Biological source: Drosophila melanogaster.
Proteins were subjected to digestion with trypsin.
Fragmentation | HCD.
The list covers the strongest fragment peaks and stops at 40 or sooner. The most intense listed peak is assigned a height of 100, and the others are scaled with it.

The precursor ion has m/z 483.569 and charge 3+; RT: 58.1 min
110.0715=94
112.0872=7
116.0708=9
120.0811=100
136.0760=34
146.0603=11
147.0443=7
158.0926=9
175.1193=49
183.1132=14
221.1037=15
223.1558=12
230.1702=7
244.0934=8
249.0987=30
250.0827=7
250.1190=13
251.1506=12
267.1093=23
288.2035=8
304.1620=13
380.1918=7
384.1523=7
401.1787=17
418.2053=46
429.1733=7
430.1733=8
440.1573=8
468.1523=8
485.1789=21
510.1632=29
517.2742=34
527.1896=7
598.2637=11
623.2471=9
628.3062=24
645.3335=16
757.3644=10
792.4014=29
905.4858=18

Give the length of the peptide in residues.
Residues: 11.

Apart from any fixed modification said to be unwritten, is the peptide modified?
No.

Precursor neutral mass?
Neutral mass = 3 × (m/z − 1.00728) = 1447.685 Da.

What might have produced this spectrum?
NYEHLFQVNER [high, 99%]

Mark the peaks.
120.0811 is immonium F, 110.0715 is immonium H, 175.1193 is y1, 418.2053 is y3, 136.0760 is immonium Y, 517.2742 is y4, 249.0987 is internal EH-H2O, 792.4014 is y6, 628.3062 is y5-NH3, 267.1093 is internal EH, 905.4858 is y7, 401.1787 is y3-NH3, 645.3335 is y5, 250.1190 is a2, 304.1620 is y2, 223.1558 is internal HL-CO, 251.1506 is internal HL, 158.0926 is y1-NH3, 430.1733 is internal YEH, 244.0934 is internal NE, 112.0872 is immonium R-NH3, 380.1918 is internal EHL, 527.1896 is b4-NH3